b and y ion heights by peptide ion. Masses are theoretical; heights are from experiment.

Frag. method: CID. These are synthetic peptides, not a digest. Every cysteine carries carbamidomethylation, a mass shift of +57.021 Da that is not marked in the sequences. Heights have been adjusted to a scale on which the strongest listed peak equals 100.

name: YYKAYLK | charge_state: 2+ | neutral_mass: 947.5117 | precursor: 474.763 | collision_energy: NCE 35
MZ & I & ion \\
147.1128 & 6 & y1 \\
260.1969 & 4 & y2 \\
311.6998 & 3 & y5++ \\
327.1339 & 12 & b2 \\
393.2314 & 10 & y6++ \\
423.2602 & 6 & y3 \\
455.2289 & 1 & b3 \\
494.2973 & 33 & y4 \\
526.2660 & 4 & b4 \\
622.3923 & 100 & y5 \\
689.3293 & 6 & b5 \\
785.4556 & 20 & y6 \\
802.4134 & 27 & b6 \\
END

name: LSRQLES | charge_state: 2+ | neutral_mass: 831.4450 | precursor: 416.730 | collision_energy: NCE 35
MZ & I & ion \\
201.1234 & 2 & b2 \\
235.0925 & 4 & y2 \\
243.1452 & 2 & b4++ \\
299.6872 & 1 & b5++ \\
348.1765 & 1 & y3 \\
357.2245 & 2 & b3 \\
364.2085 & 100 & b6++ \\
485.2831 & 4 & b4 \\
598.3671 & 16 & b5 \\
632.3362 & 4 & y5 \\
719.3682 & 3 & y6 \\
727.4097 & 18 & b6 \\
END

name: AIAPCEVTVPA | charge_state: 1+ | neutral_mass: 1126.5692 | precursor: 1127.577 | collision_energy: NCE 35
MZ & I & ion \\
387.2238 & 2 & y4 \\
486.2922 & 11 & y5 \\
741.3600 & 5 & b7 \\
842.4077 & 4 & b8 \\
872.4182 & 2 & y8 \\
941.4761 & 100 & b9 \\
END

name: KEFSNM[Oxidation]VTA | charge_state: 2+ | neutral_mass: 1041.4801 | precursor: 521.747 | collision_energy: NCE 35
MZ & I & ion \\
191.1026 & 18 & y2 \\
258.1448 & 1 & b2 \\
290.1711 & 3 & y3 \\
377.1654 & 5 & b6++ \\
405.2133 & 7 & b3 \\
426.6996 & 7 & b7++ \\
437.2065 & 4 & y4 \\
477.2235 & 100 & b8++ \\
492.2453 & 7 & b4 \\
551.2494 & 2 & y5 \\
606.2882 & 2 & b5 \\
638.2814 & 4 & y6 \\
753.3236 & 9 & b6 \\
785.3498 & 4 & y7 \\
852.3920 & 52 & b7 \\
953.4397 & 4 & b8 \\
END